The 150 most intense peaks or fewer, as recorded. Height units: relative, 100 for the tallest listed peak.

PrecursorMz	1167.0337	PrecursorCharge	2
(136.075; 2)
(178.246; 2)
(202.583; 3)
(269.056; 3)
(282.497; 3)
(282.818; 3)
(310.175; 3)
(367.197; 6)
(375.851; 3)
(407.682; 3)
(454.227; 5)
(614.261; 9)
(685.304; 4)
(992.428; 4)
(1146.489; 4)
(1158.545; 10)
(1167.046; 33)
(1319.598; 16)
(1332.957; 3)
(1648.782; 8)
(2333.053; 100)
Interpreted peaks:
- y2, 310.175
- y3, 367.197
- y4, 454.227
- y5, 614.261
- y6, 685.304
- b8, 992.428
- b11, 1319.598
- b14, 1648.782
- precursor, 2333.053
- imm. Y, 136.075
Potential peptides:
  FSELERDDVLDTEVAC(cam)SGYK 90%
Mods: carbamidomethylation on C16 | Elemental formula: C99H153N25O38S | Theoretical neutral mass: 2332.0529 Da | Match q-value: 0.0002 | Protein: Serine/threonine-protein kinase RIO2 (LOC113503504, A0A7E5WMF0) | Location: 287-306 | Stretches of unproven order: F1-D8, V9-D11, T12-V14, Y19-K20

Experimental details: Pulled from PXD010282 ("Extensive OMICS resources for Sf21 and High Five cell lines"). Species listed for the study: Spodoptera frugiperda and Trichoplusia ni. Recorded for this sample: strain: High Five; material: cells; extract: tryptic peptides, high pH reversed-phase prefractionated; method: MaxQuant Andromeda peak list, HCD FTMS. The enzyme used for digestion was trypsin. Processing: isotope clusters collapsed and converted to charge 1; other peaks left as measured.